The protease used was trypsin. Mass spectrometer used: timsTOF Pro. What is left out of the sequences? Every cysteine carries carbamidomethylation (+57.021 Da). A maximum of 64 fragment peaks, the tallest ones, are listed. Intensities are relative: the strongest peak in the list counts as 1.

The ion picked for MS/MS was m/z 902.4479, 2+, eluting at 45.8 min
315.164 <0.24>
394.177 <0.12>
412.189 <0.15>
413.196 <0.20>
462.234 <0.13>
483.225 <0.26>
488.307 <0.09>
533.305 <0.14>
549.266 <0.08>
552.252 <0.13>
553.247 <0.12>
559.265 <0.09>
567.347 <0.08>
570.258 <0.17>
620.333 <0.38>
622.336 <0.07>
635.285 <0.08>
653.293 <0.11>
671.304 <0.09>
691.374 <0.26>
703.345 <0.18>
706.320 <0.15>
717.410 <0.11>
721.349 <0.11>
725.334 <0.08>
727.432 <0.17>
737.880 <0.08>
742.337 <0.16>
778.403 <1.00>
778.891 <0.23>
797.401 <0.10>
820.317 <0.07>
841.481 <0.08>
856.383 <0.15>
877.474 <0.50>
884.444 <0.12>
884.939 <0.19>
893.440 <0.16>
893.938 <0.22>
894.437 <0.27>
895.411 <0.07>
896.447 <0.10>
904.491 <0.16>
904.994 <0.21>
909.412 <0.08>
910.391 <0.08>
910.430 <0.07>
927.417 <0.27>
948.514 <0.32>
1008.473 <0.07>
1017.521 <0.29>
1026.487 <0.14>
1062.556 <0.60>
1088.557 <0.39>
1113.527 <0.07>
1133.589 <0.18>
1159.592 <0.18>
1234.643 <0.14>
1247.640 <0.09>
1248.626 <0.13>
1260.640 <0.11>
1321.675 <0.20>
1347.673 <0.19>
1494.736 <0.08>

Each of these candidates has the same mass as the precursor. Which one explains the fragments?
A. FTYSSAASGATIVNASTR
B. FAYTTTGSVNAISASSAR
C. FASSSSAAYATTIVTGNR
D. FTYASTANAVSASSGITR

Option D.

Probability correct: 0.99
Identified fragments: 778.403 y8, 1062.556 y11, 877.474 y9, 620.333 y6, 948.514 y10, 927.417 b9, 894.437 prec-NH3++ M+1, 691.374 y7, 483.225 b4, 893.938 prec-NH3++, 1321.675 y14, 1133.589 y12, 570.258 b5, 742.337 b7, 893.440 prec-H2O++, 856.383 b8, 412.189 b3, 1234.643 y13, 533.305 y5, 1026.487 b10, 552.252 b5-H2O, 394.177 b3-H2O, 653.293 b6-H2O, 671.304 b6, 910.391 b9-NH3, 909.412 b9-H2O, 1008.473 b10-H2O, 1113.527 b11